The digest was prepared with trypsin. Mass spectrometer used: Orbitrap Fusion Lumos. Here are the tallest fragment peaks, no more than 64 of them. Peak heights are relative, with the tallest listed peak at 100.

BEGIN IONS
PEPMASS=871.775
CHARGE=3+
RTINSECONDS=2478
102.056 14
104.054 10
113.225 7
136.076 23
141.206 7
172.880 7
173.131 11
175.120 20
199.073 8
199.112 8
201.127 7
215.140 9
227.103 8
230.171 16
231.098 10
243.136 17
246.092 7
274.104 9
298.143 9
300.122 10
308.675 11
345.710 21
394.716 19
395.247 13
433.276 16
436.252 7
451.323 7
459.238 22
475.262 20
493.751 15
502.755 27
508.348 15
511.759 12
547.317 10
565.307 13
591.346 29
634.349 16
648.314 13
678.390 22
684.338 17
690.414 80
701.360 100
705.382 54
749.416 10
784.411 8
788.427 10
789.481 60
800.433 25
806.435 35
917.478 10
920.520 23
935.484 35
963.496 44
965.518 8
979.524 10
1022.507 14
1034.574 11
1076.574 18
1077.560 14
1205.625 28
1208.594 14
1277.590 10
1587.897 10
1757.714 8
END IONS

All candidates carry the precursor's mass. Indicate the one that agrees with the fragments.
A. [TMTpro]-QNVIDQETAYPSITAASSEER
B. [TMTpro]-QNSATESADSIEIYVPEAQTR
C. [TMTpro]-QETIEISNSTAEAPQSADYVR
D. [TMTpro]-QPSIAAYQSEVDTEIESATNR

Choose B, [TMTpro]-QNSATESADSIEIYVPEAQTR.

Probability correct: 99%
What each peak is:
m/z 175.120: y1
m/z 475.262: y4
m/z 701.360: y6
m/z 800.433: y7
m/z 963.496: y8
m/z 1076.574: y9
m/z 1205.625: y10
m/z 433.276: b1
m/z 547.317: b2
m/z 634.349: b3
m/z 705.382: b4
m/z 806.435: b5
m/z 935.484: b6
m/z 1022.507: b7
m/z 1208.594: b9
m/z 684.338: y6-NH3
m/z 788.427: b5-H2O
m/z 917.478: b6-H2O
m/z 1277.590: b10-H2O
m/z 215.140: int IE-CO
m/z 227.103: int PE
m/z 231.098: int TE
m/z 243.136: int IE
m/z 274.104: int SAD
m/z 298.143: int PEA
m/z 102.056: immonium E
m/z 136.076: immonium Y